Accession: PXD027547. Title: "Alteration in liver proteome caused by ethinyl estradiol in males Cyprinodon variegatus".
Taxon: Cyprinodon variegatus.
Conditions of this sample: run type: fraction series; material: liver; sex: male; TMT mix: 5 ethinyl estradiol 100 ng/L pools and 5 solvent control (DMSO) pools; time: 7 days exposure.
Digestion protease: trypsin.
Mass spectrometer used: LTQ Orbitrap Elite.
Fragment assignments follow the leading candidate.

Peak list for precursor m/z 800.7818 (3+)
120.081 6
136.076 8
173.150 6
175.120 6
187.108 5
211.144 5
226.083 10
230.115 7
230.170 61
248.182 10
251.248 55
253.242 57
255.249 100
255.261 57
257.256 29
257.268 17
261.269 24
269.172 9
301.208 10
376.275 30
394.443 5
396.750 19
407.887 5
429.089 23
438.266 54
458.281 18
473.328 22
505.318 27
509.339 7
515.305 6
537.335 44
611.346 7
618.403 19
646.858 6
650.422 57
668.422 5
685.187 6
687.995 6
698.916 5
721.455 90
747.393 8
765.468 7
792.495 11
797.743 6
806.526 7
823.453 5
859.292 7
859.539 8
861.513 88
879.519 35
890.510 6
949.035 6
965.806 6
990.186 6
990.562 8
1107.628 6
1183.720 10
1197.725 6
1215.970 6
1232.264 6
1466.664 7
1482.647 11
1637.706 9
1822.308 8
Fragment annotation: F immonium at 120.081, internal SV at 187.108, internal TQ at 230.115, cleaved tag at 230.170, b3^2 at 269.172, b1 at 301.208, y1 at 376.275, b6^2 at 396.750, b2 at 438.266, y2 at 505.318, a3 at 509.339, b3 at 537.335, b10^2 at 611.346, y3 at 618.403, b11^2 at 646.858, b4 at 650.422, b5 at 721.455, y4 at 765.468, b6 at 792.495, b7-H2O at 861.513, b7 at 879.519, b9 at 1107.628
Top candidate: [TMT6plex]-AHVLAASVENATQNFLEK[TMT6plex]
Estimated probability: 99%
Mods: a TMT 6/10/11-plex tag on the N-terminus and a TMT 6/10/11-plex tag on K18 | Elemental formula: C101[13C]8H176N26[15N]2O32 | Theoretical neutral mass: 2399.3215 Da | Precursor error: +0.9 ppm | Matched intensity: 49% | Bonds covered: 14 of 17 | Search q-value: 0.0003 | Observed mass: 2399.324 Da | Stretches of unproven order: V8-E9, T12-N14